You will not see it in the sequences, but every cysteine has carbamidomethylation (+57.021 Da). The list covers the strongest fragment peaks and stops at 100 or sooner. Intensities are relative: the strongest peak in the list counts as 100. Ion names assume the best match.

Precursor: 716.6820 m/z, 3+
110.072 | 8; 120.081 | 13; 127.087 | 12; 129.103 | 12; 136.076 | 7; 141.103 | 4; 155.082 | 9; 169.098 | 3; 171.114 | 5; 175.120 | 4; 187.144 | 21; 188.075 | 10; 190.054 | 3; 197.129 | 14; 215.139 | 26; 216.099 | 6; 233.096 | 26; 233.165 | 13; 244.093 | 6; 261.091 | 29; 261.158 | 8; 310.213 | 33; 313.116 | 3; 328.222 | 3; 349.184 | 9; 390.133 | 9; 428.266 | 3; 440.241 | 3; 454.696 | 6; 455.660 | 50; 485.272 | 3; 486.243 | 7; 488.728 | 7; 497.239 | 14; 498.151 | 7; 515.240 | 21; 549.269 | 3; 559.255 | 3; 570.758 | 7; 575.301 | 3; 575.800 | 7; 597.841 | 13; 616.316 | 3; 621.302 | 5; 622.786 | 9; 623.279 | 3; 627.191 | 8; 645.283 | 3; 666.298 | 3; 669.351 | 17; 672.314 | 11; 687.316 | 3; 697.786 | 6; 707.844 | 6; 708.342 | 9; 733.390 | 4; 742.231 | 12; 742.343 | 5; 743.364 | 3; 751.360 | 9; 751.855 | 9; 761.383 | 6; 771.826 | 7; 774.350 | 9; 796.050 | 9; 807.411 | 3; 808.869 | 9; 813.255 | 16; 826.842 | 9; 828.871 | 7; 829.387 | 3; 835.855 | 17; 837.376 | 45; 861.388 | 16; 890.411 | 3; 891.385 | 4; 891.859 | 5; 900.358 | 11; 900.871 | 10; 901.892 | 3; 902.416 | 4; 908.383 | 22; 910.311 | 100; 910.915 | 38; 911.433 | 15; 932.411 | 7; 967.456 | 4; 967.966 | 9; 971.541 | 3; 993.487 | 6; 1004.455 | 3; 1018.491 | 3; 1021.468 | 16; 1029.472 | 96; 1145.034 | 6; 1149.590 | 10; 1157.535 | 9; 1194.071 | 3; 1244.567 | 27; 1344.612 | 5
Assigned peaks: y1 = 175.120; y3 = 349.184; y4 = 486.243; y6 = 687.316; y7 = 774.350; y8 = 861.388; y9 = 932.411; y10 = 1029.472; y10^2+ = 515.240; y11 = 1157.535; y12 = 1244.567; y12^2+ = 622.786; y13^2+ = 672.314; y14^2+ = 707.844; y15^2+ = 751.360; y16^2+ = 808.869; y17^2+ = 837.376; y18^2+ = 910.915; y19^2+ = 967.456; b2 = 215.139; b3 = 328.222; y11-17^2+ = 570.758; y15-18^2+ = 742.343; y17-17^2+ = 828.871; b2-18 = 197.129; b3-18 = 310.213; a2 = 187.144; int. PA-28 = 141.103; int. PA = 169.098; int. AV = 171.114; int. SQ = 216.099; imm(H) = 110.072; imm(F) = 120.081; y14^2+ 13C = 708.342; y15^2+ 13C = 751.855
Candidates:
* LTIFGN(+0.98)SAVSQPASSSNHSSR (99%)
Explained intensity: 44% | Cleavages seen: 17 of 20 | Protein match: E3 ubiquitin-protein ligase NEDD4 (NEDD4, P46934) | Species: Homo sapiens | Observed mass: 2147.024 Da | Residues the ladder does not order: L1-T2, S16-N17

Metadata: Organism of origin: Homo sapiens. Proteolytic enzyme: trypsin. Fragmentation was done with HCD.